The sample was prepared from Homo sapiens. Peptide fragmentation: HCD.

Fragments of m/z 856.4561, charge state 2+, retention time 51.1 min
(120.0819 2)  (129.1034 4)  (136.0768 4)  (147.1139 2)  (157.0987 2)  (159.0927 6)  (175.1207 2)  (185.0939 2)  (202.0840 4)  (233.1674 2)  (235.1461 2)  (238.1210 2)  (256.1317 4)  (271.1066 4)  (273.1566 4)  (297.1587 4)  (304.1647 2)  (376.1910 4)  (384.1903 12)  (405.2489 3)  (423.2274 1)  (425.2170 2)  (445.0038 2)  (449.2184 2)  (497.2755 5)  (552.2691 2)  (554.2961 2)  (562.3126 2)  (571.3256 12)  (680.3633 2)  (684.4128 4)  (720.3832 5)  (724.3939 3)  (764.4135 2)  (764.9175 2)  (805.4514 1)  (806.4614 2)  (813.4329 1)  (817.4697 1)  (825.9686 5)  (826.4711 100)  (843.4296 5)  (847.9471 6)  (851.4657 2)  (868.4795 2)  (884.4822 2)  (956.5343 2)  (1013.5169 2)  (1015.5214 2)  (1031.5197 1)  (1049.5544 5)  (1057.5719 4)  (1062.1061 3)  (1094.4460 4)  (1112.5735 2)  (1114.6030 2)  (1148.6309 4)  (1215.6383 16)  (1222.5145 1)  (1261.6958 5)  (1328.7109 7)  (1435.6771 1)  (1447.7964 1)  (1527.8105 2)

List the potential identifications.
1. SPAQLGTTIYKEFEK | 0.99

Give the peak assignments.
[(120.0819, "imm. F"), (129.1034, "y1-H2O+"), (136.0768, "imm. Y"), (147.1139, "y1+"), (157.0987, "a2+"), (185.0939, "b2+"), (238.1210, "b3-H2O+"), (256.1317, "b3+"), (297.1587, "int(PAQ)"), (384.1903, "b4+"), (423.2274, "y3+"), (497.2755, "b5+"), (552.2691, "y4+"), (554.2961, "b6+"), (680.3633, "y5+"), (720.3832, "y12-NH3++"), (764.4135, "y13++"), (764.9175, "y13++ isotope"), (843.4296, "y6+"), (847.9471, "p-NH3++"), (851.4657, "b9-H2O+"), (1015.5214, "b10-NH3+"), (1057.5719, "y8+"), (1215.6383, "y10+"), (1328.7109, "y11+"), (1527.8105, "y13+")]